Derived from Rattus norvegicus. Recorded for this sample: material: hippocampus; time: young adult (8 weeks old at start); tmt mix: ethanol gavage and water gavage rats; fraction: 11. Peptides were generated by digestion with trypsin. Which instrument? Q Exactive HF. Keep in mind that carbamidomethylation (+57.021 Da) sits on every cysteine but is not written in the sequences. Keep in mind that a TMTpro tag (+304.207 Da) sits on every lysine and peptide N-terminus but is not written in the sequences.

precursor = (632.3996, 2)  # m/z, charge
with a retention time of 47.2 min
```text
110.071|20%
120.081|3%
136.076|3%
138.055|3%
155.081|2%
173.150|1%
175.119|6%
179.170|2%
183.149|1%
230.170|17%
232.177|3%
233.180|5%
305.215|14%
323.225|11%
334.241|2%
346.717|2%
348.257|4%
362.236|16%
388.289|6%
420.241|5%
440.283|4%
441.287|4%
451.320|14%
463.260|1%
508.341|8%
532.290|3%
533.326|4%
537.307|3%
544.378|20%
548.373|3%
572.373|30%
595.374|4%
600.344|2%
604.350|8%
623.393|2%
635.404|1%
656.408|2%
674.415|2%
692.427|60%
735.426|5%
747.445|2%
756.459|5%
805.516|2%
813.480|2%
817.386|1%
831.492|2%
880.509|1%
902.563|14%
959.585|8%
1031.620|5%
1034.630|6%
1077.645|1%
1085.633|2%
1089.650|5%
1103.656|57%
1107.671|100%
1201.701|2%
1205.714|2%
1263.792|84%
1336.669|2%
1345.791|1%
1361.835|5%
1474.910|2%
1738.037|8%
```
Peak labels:
305.215 → intact tag
334.241 → a1
346.717 → y4^2
362.236 → b1
451.320 → y1
508.341 → y2
544.378 → a3
572.373 → b3
595.374 → y3
623.393 → precursor-H2O^2
674.415 → y4-H2O
692.427 → y4
756.459 → b5
805.516 → y5
813.480 → b6
902.563 → y6
1263.792 → precursor
Leading candidate: GPLPSGK - firm
Elemental formula: C45[13C]14H100N10[15N]4O15
Mass error: +0.2 ppm
Cleavages seen: 6 of 6
From protein: ubiquitinyl hydrolase 1 (Usp31, D3ZU27)
Neutral mass: 1262.785 Da
Order taken from the database: none